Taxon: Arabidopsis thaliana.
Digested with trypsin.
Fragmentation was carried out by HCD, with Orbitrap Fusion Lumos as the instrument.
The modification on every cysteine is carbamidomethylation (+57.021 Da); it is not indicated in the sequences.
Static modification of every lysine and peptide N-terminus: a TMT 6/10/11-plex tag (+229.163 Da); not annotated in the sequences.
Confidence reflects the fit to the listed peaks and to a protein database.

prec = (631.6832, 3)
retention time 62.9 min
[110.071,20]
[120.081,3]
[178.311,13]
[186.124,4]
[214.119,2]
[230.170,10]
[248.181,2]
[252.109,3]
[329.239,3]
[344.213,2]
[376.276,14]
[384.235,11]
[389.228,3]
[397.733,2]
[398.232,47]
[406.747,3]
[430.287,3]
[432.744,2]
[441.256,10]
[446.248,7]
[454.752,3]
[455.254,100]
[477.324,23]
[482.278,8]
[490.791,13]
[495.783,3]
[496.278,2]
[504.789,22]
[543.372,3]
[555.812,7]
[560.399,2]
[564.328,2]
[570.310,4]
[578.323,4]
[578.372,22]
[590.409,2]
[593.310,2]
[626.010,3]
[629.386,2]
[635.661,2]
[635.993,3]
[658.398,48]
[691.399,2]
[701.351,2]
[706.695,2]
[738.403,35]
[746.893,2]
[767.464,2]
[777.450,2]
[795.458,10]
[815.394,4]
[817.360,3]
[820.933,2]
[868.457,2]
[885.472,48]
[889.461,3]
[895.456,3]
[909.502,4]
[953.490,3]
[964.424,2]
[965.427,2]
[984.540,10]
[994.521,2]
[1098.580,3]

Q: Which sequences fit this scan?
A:
1. VTIDHNVFCTTK: 99%

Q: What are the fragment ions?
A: imm. H at 110.071, imm. F at 120.081, internal NV-CO at 186.124, internal NV at 214.119, cleaved tag at 230.170, internal HN at 252.109, b1 at 329.239, y1 at 376.276, b5-H2O^2 at 389.228, b5^2 at 398.232, b2 at 430.287, b6-H2O^2 at 446.248, b6^2 at 455.254, y2 at 477.324, b7-H2O^2 at 495.783, b7-NH3^2 at 496.278, b7^2 at 504.789, b3 at 543.372, b8^2 at 578.323, y3 at 578.372, parent-NH3^3 at 626.010, b4 at 658.398, y4 at 738.403, a5 at 767.464, b5-H2O at 777.450, b5 at 795.458, y5 at 885.472, b6 at 909.502, y6 at 984.540, y7 at 1098.580

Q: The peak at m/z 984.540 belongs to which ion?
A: At m/z 984.540: y6, corresponding to the last 6 residues (VFCTTK), charge 1+.

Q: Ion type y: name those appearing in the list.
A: y1, y2, y3, y4, y5, y6 and y7.

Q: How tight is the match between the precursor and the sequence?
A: The mass error is +2.4 ppm, as the calculated m/z is 631.6817.

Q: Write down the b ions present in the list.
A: b1, b2, b3, b4, b5, b6, b7 and b8.